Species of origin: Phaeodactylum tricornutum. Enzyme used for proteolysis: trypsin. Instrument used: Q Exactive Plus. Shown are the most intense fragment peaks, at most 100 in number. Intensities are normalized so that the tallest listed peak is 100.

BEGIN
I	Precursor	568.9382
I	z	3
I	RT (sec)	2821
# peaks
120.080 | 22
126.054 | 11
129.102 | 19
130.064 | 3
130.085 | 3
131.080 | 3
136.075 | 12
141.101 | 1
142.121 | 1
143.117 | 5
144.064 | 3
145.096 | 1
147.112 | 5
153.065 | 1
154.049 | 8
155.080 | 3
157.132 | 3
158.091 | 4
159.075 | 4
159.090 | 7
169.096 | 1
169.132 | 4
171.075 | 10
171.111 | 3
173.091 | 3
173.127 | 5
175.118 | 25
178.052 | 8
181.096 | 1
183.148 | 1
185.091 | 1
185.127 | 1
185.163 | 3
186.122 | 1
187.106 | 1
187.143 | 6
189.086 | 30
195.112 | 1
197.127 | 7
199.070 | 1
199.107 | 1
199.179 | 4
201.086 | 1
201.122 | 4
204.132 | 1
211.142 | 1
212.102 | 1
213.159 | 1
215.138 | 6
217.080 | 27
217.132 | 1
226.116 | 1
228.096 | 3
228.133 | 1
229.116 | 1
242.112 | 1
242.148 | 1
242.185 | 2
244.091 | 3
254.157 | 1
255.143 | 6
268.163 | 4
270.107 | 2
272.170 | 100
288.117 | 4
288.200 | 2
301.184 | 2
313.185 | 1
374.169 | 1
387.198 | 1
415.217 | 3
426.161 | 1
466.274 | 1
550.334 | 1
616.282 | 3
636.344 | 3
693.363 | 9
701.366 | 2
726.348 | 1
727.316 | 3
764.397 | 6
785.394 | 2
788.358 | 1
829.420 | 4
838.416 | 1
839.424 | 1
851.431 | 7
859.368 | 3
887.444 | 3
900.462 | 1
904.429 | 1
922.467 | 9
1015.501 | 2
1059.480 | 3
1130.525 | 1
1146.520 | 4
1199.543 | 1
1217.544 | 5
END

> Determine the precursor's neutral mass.
Taking the proton mass 1.00728 off the m/z and then multiplying by 3 gives 1703.793 Da.

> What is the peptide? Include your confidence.
SEASSIDQWWKDPR (high)

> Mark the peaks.
131.08,int(AS-CO)
158.09,y1-NH3
159.08,int(AS)
159.09,Imm-W
173.09,int(EA-CO)
173.13,int(SI-CO)
175.12,y1
189.09,a2
199.07,b2-H2O
201.09,int(EA)
201.12,int(SI)
217.08,b2
229.12,int(ID)
244.09,int(DQ)
254.16,y2-H2O
255.14,y2-NH3
270.11,b3-H2O
272.17,y2
288.12,b3
387.20,y3
616.28,int(WWKD)
701.37,y5
887.44,y6
1015.50,y7
1130.53,y8